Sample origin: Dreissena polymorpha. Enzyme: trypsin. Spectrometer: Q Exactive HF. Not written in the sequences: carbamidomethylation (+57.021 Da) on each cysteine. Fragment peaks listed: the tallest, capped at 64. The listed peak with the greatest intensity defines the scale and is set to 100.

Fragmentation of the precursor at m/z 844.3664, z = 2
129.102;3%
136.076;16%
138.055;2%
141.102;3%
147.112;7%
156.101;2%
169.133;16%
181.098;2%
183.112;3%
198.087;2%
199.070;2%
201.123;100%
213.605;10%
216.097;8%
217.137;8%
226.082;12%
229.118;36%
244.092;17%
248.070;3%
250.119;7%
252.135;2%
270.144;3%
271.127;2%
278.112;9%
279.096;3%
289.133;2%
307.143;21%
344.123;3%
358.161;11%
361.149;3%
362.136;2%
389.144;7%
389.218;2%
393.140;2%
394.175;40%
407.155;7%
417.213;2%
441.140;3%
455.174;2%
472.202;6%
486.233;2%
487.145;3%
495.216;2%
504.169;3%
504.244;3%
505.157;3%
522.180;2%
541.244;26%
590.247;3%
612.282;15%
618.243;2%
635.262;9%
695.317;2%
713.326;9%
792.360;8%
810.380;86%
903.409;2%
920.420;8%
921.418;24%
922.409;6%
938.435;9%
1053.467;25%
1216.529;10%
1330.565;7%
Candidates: {"DIENYDQPTAFSCK": "99%"}
Chemical formula: C72H106N18O27S | Explained intensity: 85% | Backbone bonds with an ion: 12 of 13 | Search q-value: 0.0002 | Taxon: Dreissena polymorpha | Order not shown by the fragments: D1-I2
Assignments:
ion	m/z
y1	147.112
y2	307.143
y3	394.175
y4	541.244
y5	612.282
y6	713.326
y7	810.380
y8	938.435
y9	1053.467
y10	1216.529
y11	1330.565
b2	229.118
b3	358.161
b4	472.202
b5	635.262
y1-18	129.102
y2-18	289.133
y6-18	695.317
y8-18	920.420
y8-17	921.418
b4-17	455.174
b5-17	618.243
a2	201.123
int EN-28	216.097
int EN-18	226.082
int EN	244.092
int SC	248.070
int NY-28	250.119
int PTA-18	252.135
int PTA	270.144
int NY	278.112
int YD	279.096
int ENY-18	389.144
int NYD	393.140
int ENY	407.155
int PTAF	417.213
int PTAFS	504.244
int ENYD	522.180
imm Y	136.076